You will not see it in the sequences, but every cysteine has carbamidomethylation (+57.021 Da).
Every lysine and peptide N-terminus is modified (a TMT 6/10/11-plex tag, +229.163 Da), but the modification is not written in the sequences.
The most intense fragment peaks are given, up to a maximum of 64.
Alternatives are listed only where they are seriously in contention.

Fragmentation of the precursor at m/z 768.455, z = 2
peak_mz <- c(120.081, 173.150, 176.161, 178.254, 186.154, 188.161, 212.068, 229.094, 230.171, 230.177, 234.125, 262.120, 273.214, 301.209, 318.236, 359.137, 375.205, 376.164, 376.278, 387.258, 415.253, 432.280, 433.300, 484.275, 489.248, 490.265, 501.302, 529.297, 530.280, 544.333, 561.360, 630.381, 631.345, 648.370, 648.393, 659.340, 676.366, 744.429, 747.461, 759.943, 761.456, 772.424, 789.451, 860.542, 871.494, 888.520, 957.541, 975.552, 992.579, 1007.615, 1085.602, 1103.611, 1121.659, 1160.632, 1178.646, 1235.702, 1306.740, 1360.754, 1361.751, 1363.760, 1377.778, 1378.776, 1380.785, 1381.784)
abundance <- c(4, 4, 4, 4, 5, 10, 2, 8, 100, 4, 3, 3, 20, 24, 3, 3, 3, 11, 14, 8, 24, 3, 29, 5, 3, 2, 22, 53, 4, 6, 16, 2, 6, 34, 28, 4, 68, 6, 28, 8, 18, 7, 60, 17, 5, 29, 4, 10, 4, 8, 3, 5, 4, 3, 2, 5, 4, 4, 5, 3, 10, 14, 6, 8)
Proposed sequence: ANNFLVSQGK (high)
Modified residues: only the fixed ones
Monoisotopic mass: 1534.8873 Da
Explained intensity: 85%
Bond coverage: 9 of 9
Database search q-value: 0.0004
Neutral mass: 1534.895 Da
Order not fixed by the main ion series: none
Assignments:
mz,ion
230.171,intact tag
676.366,b4
789.451,b5
529.297,b3
648.370,a4
888.520,b6
433.300,y2
648.393,y4
747.461,y5
301.209,b1
415.253,b2
501.302,a3
273.214,a1
761.456,a5
860.542,y6
561.360,y3
376.278,y1
376.164,internal-NNF
975.552,b7
229.094,internal-NN
387.258,a2
1007.615,y7
759.943,precursor-NH3²⁺
772.424,b5-NH3
544.333,y3-NH3
1235.702,y9
871.494,b6-NH3
1103.611,b8
120.081,Imm-F
957.541,b7-H2O
1121.659,y8
659.340,b4-NH3
234.125,internal-NF-CO
262.120,internal-NF
375.205,internal-NFL
489.248,internal-NNFL
1160.632,b9
1085.602,b8-H2O
630.381,y4-H2O

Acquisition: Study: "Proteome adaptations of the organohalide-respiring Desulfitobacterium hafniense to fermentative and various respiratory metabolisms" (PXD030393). The sample was sourced from Desulfitobacterium hafniense DCB-2. The peptides come from proteins digested with trypsin. Precursors were fragmented using HCD; instrument: Orbitrap Fusion Lumos.